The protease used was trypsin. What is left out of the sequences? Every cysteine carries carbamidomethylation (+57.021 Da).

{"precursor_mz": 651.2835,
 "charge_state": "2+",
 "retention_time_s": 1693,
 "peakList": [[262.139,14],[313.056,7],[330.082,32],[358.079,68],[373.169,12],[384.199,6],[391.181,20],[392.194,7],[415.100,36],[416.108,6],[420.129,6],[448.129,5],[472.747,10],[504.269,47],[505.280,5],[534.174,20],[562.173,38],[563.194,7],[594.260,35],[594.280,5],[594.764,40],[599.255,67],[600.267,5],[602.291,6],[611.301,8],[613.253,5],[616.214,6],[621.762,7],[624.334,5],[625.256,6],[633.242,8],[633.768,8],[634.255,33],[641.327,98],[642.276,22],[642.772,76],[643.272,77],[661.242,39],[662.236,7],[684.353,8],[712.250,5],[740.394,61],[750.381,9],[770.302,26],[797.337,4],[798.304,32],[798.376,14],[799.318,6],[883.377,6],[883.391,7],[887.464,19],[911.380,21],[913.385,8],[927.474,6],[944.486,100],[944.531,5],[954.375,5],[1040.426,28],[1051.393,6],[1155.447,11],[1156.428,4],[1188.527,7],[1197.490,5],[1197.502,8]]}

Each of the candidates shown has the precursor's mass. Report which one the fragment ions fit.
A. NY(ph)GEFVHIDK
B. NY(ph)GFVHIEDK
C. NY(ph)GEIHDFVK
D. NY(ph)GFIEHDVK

B, peptide NY(ph)GFVHIEDK. Counting the matched b and y ions gives 9 for A, 17 for B, 7 for C and 9 for D.

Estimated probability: 0.99
Fragment annotation:
262.139 y2
330.082 a2
358.079 b2
373.169 y3-H2O
391.181 y3
415.100 b3
448.129 internal Y(ph)GF
472.747 y8^2
504.269 y4
534.174 a4
562.173 b4
594.260 y9^2
594.764 y9^2 13C
602.291 precursor-H3PO4^2
633.242 a5
641.327 y5
642.276 precursor-H2O^2
642.772 precursor-NH3^2
643.272 precursor-NH3^2 13C
661.242 b5
740.394 y6
770.302 a6
798.304 b6
883.391 a7
887.464 y7
911.380 b7
927.474 y8-NH3
944.486 y8
1040.426 b8
1155.447 b9